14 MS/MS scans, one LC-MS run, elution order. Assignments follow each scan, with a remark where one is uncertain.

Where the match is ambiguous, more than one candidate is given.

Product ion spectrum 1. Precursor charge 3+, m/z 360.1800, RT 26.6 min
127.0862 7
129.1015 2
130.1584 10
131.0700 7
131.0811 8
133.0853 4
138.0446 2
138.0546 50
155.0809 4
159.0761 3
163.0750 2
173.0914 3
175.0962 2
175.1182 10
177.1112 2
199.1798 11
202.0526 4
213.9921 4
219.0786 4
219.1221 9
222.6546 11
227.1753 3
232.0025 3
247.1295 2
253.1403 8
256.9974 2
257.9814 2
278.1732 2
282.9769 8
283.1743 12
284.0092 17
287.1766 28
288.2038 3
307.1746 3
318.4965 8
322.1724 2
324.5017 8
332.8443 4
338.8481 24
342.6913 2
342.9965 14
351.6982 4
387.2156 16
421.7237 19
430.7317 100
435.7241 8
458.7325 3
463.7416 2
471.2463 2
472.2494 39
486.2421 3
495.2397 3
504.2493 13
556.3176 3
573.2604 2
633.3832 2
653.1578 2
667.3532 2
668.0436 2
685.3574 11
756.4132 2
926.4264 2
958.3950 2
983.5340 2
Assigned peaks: [(131.0811, "internal-SA-CO"), (155.0809, "b2-CH4SO"), (159.0761, "internal-SA"), (175.1182, "y1"), (219.0786, "b2"), (222.6546, "y3++"), (278.1732, "y4-H2O++"), (287.1766, "y4++"), (288.2038, "y2"), (338.8481, "prec-CH4SO+++"), (342.6913, "y5-H2O++"), (351.6982, "y5++"), (387.2156, "y6++"), (421.7237, "y7-H2O++"), (430.7317, "y7++"), (472.2494, "y8-CH4SO++"), (495.2397, "y8-H2O++"), (504.2493, "y8++"), (556.3176, "y4-NH3"), (685.3574, "y5-NH3")]
Candidate peptides:
  AM(ox)SAEERLR | near certain
Intensity explained: 55% | Bond coverage: 8 of 8

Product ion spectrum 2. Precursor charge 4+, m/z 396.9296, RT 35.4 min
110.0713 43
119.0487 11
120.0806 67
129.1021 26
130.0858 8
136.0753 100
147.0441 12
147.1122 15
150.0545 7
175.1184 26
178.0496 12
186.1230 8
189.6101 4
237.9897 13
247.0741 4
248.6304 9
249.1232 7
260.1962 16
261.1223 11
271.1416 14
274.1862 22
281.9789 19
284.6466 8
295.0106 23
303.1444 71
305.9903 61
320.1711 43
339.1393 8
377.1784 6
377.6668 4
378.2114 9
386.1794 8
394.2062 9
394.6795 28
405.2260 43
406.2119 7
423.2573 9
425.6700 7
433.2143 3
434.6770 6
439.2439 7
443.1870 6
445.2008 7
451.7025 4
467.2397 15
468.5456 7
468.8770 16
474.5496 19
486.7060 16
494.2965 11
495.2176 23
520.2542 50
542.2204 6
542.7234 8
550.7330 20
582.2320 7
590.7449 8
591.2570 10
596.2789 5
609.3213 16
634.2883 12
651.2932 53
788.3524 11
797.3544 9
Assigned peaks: [(110.0713, "immonium H"), (120.0806, "immonium F"), (136.0753, "immonium Y"), (175.1184, "y1"), (247.0741, "internal-MD"), (274.1862, "y2"), (303.1444, "b2-NH3"), (320.1711, "b2"), (339.1393, "internal-SNH"), (394.6795, "y6++"), (405.2260, "y3"), (439.2439, "a3"), (443.1870, "y7-NH3++"), (451.7025, "y7++"), (467.2397, "b3"), (474.5496, "y11+++"), (486.7060, "y8-NH3++"), (495.2176, "y8++"), (520.2542, "y4"), (550.7330, "y9-H2O++"), (582.2320, "b9-NH3++"), (590.7449, "b9++"), (596.2789, "b4"), (651.2932, "y5"), (788.3524, "y6"), (797.3544, "b6")]
Candidate peptides:
  YRFQ(deam)SNHMDMVR | near certain
Intensity explained: 61% | Bond coverage: 11 of 11

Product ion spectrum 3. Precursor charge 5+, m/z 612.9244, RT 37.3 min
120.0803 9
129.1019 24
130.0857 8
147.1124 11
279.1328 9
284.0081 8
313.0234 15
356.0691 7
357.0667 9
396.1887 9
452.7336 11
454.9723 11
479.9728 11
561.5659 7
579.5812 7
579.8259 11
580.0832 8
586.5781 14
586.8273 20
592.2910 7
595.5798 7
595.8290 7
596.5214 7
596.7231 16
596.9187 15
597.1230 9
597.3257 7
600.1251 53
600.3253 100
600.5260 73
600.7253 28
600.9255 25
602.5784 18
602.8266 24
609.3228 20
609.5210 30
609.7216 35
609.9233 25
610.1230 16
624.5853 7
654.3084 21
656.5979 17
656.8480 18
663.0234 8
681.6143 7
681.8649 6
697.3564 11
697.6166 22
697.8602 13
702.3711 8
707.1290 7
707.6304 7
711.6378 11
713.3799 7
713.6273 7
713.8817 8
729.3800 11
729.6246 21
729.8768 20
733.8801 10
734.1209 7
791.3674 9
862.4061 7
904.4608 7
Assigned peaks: [(129.1019, "y1-H2O"), (130.0857, "y1-NH3"), (147.1124, "y1"), (396.1887, "y6++"), (600.1251, "prec-CH4SO^5"), (600.3253, "prec-CH4SO^5 iso1"), (600.5260, "prec-CH4SO^5 iso2"), (600.7253, "prec-CH4SO^5 iso3"), (609.3228, "prec-H2O^5"), (609.5210, "prec-NH3^5"), (609.7216, "prec-NH3^5 iso1"), (609.9233, "prec-NH3^5 iso2"), (610.1230, "prec-NH3^5 iso3"), (654.3084, "y5"), (656.8480, "y11-H2O++"), (663.0234, "b17+++"), (791.3674, "y6"), (862.4061, "y7")]
Candidate peptides:
  AM(ox)SAEERLRQSRVLSQKVIAHSEYQK | toss-up

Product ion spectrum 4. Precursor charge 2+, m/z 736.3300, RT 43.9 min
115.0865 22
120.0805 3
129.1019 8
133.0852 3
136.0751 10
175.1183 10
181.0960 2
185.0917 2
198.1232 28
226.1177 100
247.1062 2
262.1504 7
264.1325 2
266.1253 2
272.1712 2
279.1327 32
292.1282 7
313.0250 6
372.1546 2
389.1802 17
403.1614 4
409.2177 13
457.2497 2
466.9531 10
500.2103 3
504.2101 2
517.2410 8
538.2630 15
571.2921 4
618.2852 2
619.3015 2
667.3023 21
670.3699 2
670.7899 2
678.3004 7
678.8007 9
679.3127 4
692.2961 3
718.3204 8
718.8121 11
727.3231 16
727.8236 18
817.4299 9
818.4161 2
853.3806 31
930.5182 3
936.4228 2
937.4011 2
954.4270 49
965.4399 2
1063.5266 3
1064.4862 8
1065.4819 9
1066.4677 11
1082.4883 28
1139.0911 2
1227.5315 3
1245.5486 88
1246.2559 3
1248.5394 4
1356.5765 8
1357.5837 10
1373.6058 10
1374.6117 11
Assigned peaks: [(120.0805, "immonium F"), (136.0751, "immonium Y"), (175.1183, "y1"), (198.1232, "a2"), (226.1177, "b2"), (262.1504, "y2"), (264.1325, "internal-QY-CO"), (292.1282, "internal-QY"), (372.1546, "b3-NH3"), (389.1802, "b3"), (409.2177, "y3"), (500.2103, "b4-NH3"), (517.2410, "b4"), (538.2630, "y4"), (618.2852, "b5"), (667.3023, "y5"), (678.3004, "y10-H2O++"), (678.8007, "y10-H2O++ iso1"), (727.3231, "prec-NH3++"), (727.8236, "prec-NH3++ iso1"), (853.3806, "y6"), (936.4228, "y7-H2O"), (937.4011, "y7-NH3"), (954.4270, "y7"), (1082.4883, "y8"), (1227.5315, "y9-H2O"), (1245.5486, "y9"), (1356.5765, "y10-NH3"), (1357.5837, "y10-NH3 iso1"), (1373.6058, "y10"), (1374.6117, "y10 iso1")]
Candidate peptides:
  PQYQTWEEFSR isolated at M+1 | very likely
Intensity explained: 74% | Bond coverage: 10 of 10

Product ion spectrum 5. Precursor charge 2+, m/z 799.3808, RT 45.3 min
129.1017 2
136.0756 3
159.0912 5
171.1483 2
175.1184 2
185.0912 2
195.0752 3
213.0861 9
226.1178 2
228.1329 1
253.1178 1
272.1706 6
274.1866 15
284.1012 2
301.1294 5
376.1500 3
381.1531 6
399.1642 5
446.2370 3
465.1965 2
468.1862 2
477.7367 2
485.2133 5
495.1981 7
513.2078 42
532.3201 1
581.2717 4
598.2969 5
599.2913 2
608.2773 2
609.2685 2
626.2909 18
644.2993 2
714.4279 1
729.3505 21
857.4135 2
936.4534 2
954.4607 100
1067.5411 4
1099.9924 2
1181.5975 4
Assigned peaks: [(159.0912, "immonium W"), (175.1184, "y1"), (213.0861, "b2-H2O"), (226.1178, "internal-PQ"), (228.1329, "internal-NI"), (274.1866, "y2"), (301.1294, "internal-WN"), (399.1642, "b3-H2O"), (446.2370, "y4"), (477.7367, "y9++"), (513.2078, "b4-H2O"), (626.2909, "b5-H2O"), (644.2993, "b5"), (729.3505, "y7"), (857.4135, "y8"), (936.4534, "y9-H2O"), (954.4607, "y9"), (1067.5411, "y10"), (1181.5975, "y11")]
Candidate peptides:
  (ac)-TSWNIPQPGEGDVR | near certain
Intensity explained: 79% | Bond coverage: 8 of 13

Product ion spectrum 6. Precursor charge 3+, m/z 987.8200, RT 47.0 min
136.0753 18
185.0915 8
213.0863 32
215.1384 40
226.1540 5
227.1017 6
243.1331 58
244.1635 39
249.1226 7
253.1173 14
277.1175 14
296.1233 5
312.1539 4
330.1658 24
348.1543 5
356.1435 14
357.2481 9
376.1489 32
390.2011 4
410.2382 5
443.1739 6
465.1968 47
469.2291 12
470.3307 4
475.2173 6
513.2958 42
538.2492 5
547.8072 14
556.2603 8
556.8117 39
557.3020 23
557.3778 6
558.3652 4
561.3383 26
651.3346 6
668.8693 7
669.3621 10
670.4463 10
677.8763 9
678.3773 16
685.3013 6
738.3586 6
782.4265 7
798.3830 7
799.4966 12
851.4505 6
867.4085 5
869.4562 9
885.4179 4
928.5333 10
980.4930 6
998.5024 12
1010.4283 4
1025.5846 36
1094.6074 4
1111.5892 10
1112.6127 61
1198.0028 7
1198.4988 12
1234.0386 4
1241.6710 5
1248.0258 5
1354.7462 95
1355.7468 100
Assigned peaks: [(136.0753, "immonium Y"), (226.1540, "y2-H2O"), (244.1635, "y2"), (312.1539, "internal-IES-H2O"), (330.1658, "internal-IES"), (356.1435, "internal-PEE"), (357.2481, "y3"), (443.1739, "internal-ESPE"), (469.2291, "internal-PEEI"), (470.3307, "y4"), (513.2958, "y9++"), (547.8072, "y10-H2O++"), (556.2603, "internal-PEEIS"), (556.8117, "y10++"), (668.8693, "y12-H2O++"), (669.3621, "y12-NH3++"), (670.4463, "y6"), (677.8763, "y12++"), (799.4966, "y7"), (928.5333, "y8"), (1025.5846, "y9"), (1094.6074, "y10-H2O"), (1112.6127, "y10"), (1241.6710, "y11"), (1354.7462, "y12"), (1355.7468, "y12 iso1")]
Candidate peptides:
  (ac)-YRFQSNHMDMVRIESPEEISLLPK | very likely
Intensity explained: 56% | Bond coverage: 10 of 23

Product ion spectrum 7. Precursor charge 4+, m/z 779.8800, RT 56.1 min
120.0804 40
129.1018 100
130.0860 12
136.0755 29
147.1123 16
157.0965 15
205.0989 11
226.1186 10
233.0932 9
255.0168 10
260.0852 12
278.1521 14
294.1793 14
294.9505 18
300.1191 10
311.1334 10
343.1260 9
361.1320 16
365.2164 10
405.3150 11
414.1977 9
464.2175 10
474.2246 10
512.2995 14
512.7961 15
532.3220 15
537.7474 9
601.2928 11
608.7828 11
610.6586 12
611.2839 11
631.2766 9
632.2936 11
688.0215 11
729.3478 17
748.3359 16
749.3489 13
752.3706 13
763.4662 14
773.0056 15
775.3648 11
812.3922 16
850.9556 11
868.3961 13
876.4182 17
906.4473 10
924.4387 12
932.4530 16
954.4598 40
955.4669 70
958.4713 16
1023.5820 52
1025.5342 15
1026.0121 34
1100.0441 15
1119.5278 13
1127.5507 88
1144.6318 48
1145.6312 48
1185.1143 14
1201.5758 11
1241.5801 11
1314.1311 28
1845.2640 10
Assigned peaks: [(120.0804, "immonium F"), (129.1018, "a2"), (130.0860, "y1-NH3"), (147.1123, "y1"), (157.0965, "b2"), (260.0852, "internal-GSD"), (278.1521, "y2"), (464.2175, "y4"), (601.2928, "y10++"), (611.2839, "y5"), (748.3359, "y6"), (752.3706, "y20+++"), (775.3648, "prec-H2O++++"), (812.3922, "y14++"), (876.4182, "y15++"), (924.4387, "y16-NH3++"), (958.4713, "y8"), (1026.0121, "y18++"), (1119.5278, "b22-H2O++"), (1201.5758, "y10"), (1314.1311, "y24++")]
Candidate peptides:
  GVMTTGSDIGFSVIQAHDVQ(deam)NPLHFGEMK | long shot
  GVMTTGSDIGFSVIQAHDVQN(deam)PLHFGEMK | long shot
  GVMTTGSDIGFSVIQAHDVQNPLHFGEMK isolated at M+1 | long shot

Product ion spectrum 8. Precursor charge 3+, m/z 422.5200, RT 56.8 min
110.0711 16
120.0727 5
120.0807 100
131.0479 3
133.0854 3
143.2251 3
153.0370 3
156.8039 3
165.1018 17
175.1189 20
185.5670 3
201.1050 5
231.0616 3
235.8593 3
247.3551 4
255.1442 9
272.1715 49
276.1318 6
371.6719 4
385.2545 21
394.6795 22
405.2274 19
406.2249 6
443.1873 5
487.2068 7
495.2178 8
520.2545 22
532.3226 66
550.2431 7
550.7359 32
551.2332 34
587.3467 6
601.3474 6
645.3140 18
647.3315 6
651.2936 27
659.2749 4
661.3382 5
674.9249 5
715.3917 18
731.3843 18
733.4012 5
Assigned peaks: [(110.0711, "immonium H"), (120.0807, "immonium F"), (175.1189, "y1"), (276.1318, "b2"), (394.6795, "y6++"), (405.2274, "y3"), (443.1873, "y7-NH3++"), (495.2178, "y8++"), (520.2545, "y4"), (550.2431, "y9-H2O++"), (550.7359, "y9-NH3++"), (551.2332, "y9-NH3++ iso1"), (651.2936, "y5")]
Candidate peptides:
  FQSNHMDMVR isolated at M+1 | very likely
Intensity explained: 51% | Bond coverage: 6 of 9

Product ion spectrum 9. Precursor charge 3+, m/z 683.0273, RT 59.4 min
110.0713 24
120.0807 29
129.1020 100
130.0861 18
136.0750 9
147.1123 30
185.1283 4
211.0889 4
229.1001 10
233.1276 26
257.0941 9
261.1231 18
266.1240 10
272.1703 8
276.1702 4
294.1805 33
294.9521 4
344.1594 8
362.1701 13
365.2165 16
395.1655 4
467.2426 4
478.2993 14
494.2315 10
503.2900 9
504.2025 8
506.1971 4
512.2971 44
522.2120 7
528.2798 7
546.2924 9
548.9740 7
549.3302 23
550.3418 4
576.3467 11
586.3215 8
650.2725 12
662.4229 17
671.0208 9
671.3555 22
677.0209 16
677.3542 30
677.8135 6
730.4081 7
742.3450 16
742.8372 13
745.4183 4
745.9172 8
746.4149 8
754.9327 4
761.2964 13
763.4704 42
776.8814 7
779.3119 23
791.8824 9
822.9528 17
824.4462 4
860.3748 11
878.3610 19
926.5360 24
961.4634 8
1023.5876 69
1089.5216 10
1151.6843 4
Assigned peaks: [(110.0713, "immonium H"), (120.0807, "immonium F"), (129.1020, "y1-H2O"), (130.0861, "y1-NH3"), (136.0750, "immonium Y"), (147.1123, "y1"), (185.1283, "internal-LA"), (261.1231, "b4-H2O++"), (266.1240, "internal-QH"), (276.1702, "y2-H2O"), (294.1805, "y2"), (344.1594, "internal-PYT-H2O"), (362.1701, "internal-PYT"), (365.2165, "y3"), (395.1655, "internal-HQE"), (478.2993, "y4"), (494.2315, "internal-HQEV"), (503.2900, "y9-H2O++"), (512.2971, "y9++"), (522.2120, "b4-NH3"), (546.2924, "internal-PYTLA"), (548.9740, "y14+++"), (549.3302, "y5"), (576.3467, "y10++"), (650.2725, "b5-NH3"), (662.4229, "y6"), (677.0209, "prec-NH3+++"), (677.3542, "prec-NH3+++ iso1"), (745.4183, "y13-H2O++"), (745.9172, "y13-NH3++"), (746.4149, "y13-NH3++ iso1"), (763.4704, "y7"), (779.3119, "b6-NH3"), (822.9528, "y14++"), (926.5360, "y8"), (1023.5876, "y9"), (1151.6843, "y10")]
Candidate peptides:
  C(cam)LQHQEVKPYTLALAFK isolated at M+1 | likely
  C(cam)LQ(deam)HQEVKPYTLALAFK | long shot

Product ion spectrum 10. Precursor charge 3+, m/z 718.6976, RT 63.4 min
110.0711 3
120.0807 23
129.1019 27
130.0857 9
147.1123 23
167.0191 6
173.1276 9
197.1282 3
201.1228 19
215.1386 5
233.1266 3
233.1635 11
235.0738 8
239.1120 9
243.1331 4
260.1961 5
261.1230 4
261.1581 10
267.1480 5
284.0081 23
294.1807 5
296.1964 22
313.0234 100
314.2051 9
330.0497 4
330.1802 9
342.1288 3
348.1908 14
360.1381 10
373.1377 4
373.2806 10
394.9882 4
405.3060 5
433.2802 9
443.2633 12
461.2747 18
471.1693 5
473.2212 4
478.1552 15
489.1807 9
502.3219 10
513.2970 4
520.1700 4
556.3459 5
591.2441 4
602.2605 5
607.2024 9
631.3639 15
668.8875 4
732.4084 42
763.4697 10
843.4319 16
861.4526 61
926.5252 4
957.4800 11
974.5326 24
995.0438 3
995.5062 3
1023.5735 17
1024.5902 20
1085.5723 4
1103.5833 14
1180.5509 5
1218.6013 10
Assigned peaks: [(120.0807, "immonium F"), (129.1019, "y1-H2O"), (130.0857, "y1-NH3"), (147.1123, "y1"), (173.1276, "a2"), (201.1228, "b2"), (215.1386, "internal-EI-CO"), (233.1635, "internal-IF-CO"), (235.0738, "internal-SM(ox)"), (243.1331, "internal-EI"), (260.1961, "y2"), (261.1581, "internal-IF"), (296.1964, "b3-H2O"), (314.2051, "b3"), (330.1802, "internal-SIF-H2O"), (342.1288, "internal-ETE-H2O"), (348.1908, "internal-SIF"), (360.1381, "internal-ETE"), (373.2806, "y3"), (433.2802, "a4"), (443.2633, "b4-H2O"), (461.2747, "b4"), (473.2212, "internal-EIET"), (478.1552, "internal-SM(ox)QD"), (489.1807, "internal-ETEE"), (502.3219, "y4"), (520.1700, "internal-M(ox)QDE"), (556.3459, "b5-H2O"), (631.3639, "y5"), (732.4084, "y6"), (861.4526, "y7"), (974.5326, "y8"), (1085.5723, "y9-H2O"), (1103.5833, "y9"), (1180.5509, "b10"), (1218.6013, "y10")]
Candidate peptides:
  ISIFLSM(ox)QDEIETEEIIK | near certain
Intensity explained: 62% | Bond coverage: 13 of 17

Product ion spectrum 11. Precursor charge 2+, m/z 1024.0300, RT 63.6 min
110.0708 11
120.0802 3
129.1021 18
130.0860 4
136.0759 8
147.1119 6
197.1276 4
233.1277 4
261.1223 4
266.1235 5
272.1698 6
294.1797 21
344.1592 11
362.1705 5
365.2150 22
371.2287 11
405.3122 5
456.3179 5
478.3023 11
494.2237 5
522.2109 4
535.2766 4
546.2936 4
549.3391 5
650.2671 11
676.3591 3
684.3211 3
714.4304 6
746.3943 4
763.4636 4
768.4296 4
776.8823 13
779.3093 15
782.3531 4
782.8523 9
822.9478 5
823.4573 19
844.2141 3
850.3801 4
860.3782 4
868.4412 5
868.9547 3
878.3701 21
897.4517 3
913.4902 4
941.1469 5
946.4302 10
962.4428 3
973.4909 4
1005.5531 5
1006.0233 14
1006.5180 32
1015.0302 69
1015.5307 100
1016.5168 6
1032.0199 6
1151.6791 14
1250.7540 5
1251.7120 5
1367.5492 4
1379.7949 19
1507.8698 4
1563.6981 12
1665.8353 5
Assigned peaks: [(110.0708, "immonium H"), (120.0802, "immonium F"), (129.1021, "y1-H2O"), (130.0860, "y1-NH3"), (136.0759, "immonium Y"), (147.1119, "y1"), (233.1277, "internal-PY-CO"), (261.1223, "internal-PY"), (266.1235, "internal-HQ"), (294.1797, "y2"), (344.1592, "internal-PYT-H2O"), (362.1705, "internal-PYT"), (365.2150, "y3"), (478.3023, "y4"), (522.2109, "b4-H2O"), (546.2936, "internal-PYTLA"), (549.3391, "y5"), (650.2671, "b5-H2O"), (684.3211, "b11-H2O++"), (763.4636, "y7"), (776.8823, "b13-NH3++"), (779.3093, "b6-H2O"), (822.9478, "y14++"), (868.4412, "b15-H2O++"), (868.9547, "b15-NH3++"), (878.3701, "b7-H2O"), (1015.0302, "prec-H2O++"), (1015.5307, "prec-NH3++"), (1151.6791, "y10"), (1250.7540, "y11"), (1379.7949, "y12"), (1507.8698, "y13"), (1665.8353, "b14-NH3")]
Candidate peptides:
  C(cam)LQ(deam)HQEVKPYTLALAFK | toss-up
  C(cam)LQHQEVKPYTLALAFK isolated at M+1 | long shot
  C(cam)LQHQ(deam)EVKPYTLALAFK | long shot

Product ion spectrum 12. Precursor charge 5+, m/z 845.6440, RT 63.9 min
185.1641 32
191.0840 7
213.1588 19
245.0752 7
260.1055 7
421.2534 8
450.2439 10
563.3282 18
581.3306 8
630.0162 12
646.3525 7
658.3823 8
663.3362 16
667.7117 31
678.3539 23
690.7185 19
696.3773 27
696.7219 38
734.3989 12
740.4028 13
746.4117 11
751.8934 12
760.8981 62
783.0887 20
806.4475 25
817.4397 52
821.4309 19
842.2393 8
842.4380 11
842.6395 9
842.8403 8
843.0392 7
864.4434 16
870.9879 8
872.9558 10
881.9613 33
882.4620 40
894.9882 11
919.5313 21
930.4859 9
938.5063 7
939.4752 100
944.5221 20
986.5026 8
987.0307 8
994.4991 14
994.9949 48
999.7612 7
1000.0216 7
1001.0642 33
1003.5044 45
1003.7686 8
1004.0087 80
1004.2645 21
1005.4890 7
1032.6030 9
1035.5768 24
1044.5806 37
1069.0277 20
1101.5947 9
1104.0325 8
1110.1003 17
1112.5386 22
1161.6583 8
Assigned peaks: [(185.1641, "a2"), (213.1588, "b2"), (245.0752, "internal-DE"), (260.1055, "internal-MQ"), (421.2534, "b4"), (450.2439, "y3"), (563.3282, "y4"), (581.3306, "y9++"), (630.0162, "b16+++"), (667.7117, "b17+++"), (678.3539, "y5"), (696.3773, "y11++"), (696.7219, "b18+++"), (740.4028, "b19+++"), (751.8934, "y12-H2O++"), (760.8981, "y12++"), (783.0887, "b20+++"), (806.4475, "y6"), (817.4397, "y13++"), (821.4309, "b21+++"), (842.2393, "prec-NH3^5"), (842.4380, "prec-NH3^5 iso1"), (842.6395, "prec-NH3^5 iso2"), (842.8403, "prec-NH3^5 iso3"), (864.4434, "b22+++"), (870.9879, "b15++"), (872.9558, "y14-H2O++"), (881.9613, "y14++"), (882.4620, "y14++ iso1"), (919.5313, "y7"), (939.4752, "y15++"), (944.5221, "b16++"), (994.4991, "y16-H2O++"), (994.9949, "y16-NH3++"), (1001.0642, "b17++"), (1003.5044, "y16++"), (1004.0087, "y16++ iso1"), (1035.5768, "b18-H2O++"), (1044.5806, "b18++"), (1069.0277, "y17++"), (1101.5947, "b19-NH3++"), (1104.0325, "y18-NH3++"), (1110.1003, "b19++"), (1112.5386, "y18++"), (1161.6583, "y9")]
Candidate peptides:
  VIAHSEYQKSKRISIFLSMQDEIETEEIIKDIFQR | near certain
Intensity explained: 85% | Bond coverage: 18 of 34

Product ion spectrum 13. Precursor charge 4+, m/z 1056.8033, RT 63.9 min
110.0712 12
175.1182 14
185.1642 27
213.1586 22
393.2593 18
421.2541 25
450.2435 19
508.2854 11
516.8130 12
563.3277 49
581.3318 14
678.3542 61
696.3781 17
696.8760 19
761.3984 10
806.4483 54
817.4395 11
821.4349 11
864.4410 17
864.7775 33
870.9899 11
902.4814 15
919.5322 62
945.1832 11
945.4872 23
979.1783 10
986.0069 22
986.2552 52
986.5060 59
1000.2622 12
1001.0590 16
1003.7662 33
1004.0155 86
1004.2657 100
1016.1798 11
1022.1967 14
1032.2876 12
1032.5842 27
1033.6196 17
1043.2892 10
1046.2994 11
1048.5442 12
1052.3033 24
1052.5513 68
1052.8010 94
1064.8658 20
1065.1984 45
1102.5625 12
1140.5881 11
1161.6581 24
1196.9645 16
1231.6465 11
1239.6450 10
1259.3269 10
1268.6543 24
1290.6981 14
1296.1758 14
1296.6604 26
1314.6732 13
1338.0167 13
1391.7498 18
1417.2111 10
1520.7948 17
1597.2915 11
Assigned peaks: [(110.0712, "immonium H"), (175.1182, "y1"), (185.1642, "a2"), (213.1586, "b2"), (393.2593, "a4"), (421.2541, "b4"), (450.2435, "y3"), (508.2854, "b5"), (516.8130, "y8++"), (563.3277, "y4"), (581.3318, "y9++"), (678.3542, "y5"), (696.3781, "y11++"), (696.8760, "y11++ iso1"), (806.4483, "y6"), (817.4395, "y13++"), (821.4349, "b21+++"), (864.4410, "b22+++"), (864.7775, "b22+++ iso1"), (870.9899, "b15++"), (919.5322, "y7"), (986.0069, "y32++++"), (986.2552, "y32++++ iso1"), (986.5060, "y32++++ iso2"), (1001.0590, "b17++"), (1003.7662, "y33++++"), (1004.0155, "y33++++ iso1"), (1004.2657, "y33++++ iso2"), (1052.3033, "prec-H2O++++"), (1052.5513, "prec-NH3++++"), (1052.8010, "prec-NH3++++ iso1"), (1064.8658, "b27+++"), (1065.1984, "b27+++ iso1"), (1102.5625, "b28+++"), (1161.6581, "y9"), (1231.6465, "b21++"), (1239.6450, "y30+++"), (1268.6543, "y31+++"), (1290.6981, "y10"), (1296.1758, "b22++"), (1338.0167, "y33+++"), (1391.7498, "y11"), (1520.7948, "y12")]
Candidate peptides:
  VIAHSEYQKSKRISIFLSMQDEIETEEIIKDIFQR | near certain
Intensity explained: 82% | Bond coverage: 19 of 34

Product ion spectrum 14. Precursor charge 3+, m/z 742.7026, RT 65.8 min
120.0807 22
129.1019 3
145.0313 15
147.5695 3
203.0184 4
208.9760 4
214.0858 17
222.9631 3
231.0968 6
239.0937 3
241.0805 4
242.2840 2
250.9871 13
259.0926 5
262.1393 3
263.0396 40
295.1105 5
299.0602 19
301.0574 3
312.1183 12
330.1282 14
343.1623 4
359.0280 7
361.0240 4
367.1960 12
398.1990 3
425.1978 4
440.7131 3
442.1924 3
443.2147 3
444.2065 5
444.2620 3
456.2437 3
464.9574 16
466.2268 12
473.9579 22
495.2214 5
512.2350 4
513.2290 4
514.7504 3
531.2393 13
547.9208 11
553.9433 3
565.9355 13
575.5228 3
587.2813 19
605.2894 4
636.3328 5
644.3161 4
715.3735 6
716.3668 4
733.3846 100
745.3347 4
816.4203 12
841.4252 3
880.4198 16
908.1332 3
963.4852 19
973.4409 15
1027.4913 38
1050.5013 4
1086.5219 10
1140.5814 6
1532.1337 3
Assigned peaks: [(120.0807, "immonium F"), (129.1019, "y1-H2O"), (231.0968, "a2"), (241.0805, "b2-H2O"), (259.0926, "b2"), (262.1393, "y2"), (295.1105, "internal-FM(ox)"), (312.1183, "b3-H2O"), (330.1282, "b3"), (343.1623, "internal-GGLD"), (367.1960, "y7++"), (425.1978, "b4-H2O"), (440.7131, "y8++"), (443.2147, "b4"), (466.2268, "y4"), (512.2350, "b5-H2O"), (587.2813, "internal-PGLGFD"), (636.3328, "y6"), (715.3735, "y7-H2O"), (716.3668, "y7-NH3"), (733.3846, "y7"), (745.3347, "b8"), (816.4203, "y8-CH4SO"), (880.4198, "y8"), (963.4852, "y9-CH4SO"), (973.4409, "b10"), (1027.4913, "y9"), (1086.5219, "b11"), (1140.5814, "y10")]
Candidate peptides:
  EEALSTGGLDLIFM(ox)PGLGFDK | near certain
Intensity explained: 58% | Bond coverage: 12 of 20

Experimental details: Sample organism: Homo sapiens. Peptides were produced with trypsin as the protease. Precursor fragmentation: HCD.